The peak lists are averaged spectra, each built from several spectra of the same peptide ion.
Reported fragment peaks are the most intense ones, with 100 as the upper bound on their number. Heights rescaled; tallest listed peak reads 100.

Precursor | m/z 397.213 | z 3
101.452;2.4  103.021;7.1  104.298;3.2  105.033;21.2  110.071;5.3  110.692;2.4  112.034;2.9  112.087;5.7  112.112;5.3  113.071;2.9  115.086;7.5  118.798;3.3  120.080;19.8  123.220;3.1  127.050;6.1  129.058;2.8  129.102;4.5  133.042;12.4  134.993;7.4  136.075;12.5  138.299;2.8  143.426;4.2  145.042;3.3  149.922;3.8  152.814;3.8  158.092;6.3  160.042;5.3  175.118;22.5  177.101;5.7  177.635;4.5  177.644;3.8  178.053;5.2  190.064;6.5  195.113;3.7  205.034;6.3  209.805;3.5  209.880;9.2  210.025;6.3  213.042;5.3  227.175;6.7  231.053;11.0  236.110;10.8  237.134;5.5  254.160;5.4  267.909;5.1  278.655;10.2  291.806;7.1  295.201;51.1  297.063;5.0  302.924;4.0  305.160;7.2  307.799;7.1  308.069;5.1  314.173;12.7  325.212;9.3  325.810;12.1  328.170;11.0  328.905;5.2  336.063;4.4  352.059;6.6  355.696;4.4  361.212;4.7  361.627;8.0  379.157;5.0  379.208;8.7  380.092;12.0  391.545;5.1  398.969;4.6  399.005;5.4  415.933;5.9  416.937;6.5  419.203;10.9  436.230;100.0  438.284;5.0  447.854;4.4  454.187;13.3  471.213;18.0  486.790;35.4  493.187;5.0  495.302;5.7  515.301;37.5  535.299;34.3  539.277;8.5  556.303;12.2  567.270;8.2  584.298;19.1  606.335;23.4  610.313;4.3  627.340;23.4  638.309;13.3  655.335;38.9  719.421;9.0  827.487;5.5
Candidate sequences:
* C(cam)GPRIAVGGFR [secure]
Chemical formula: C51H84N18O13S
Calculated mass: 1188.6186 Da
Intensity explained: 54%
Bond coverage: 8 of 10
Order not fixed by the main ion series: P3-R4, G9-F10
Interpreted peaks: 175.118 y1, 379.208 y3, 436.230 y4, 535.299 y5, 606.335 y6, 719.421 y7, 486.790 y9++, 515.301 y10++, 471.213 b4, 236.110 b4++, 584.298 b5, 655.335 b6, 328.170 b6++, 158.092 y1-NH3, 305.160 y2-NH3, 419.203 y4-NH3, 454.187 b4-NH3, 567.270 b5-NH3, 638.309 b6-NH3, 133.042 a1, 190.064 a2, 556.303 a5, 627.340 a6, 254.160 int PR, 438.284 int PRIA, 112.087 immonium R-NH3, 120.080 immonium F

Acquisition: The sample is from Homo sapiens. Fragmentation: HCD.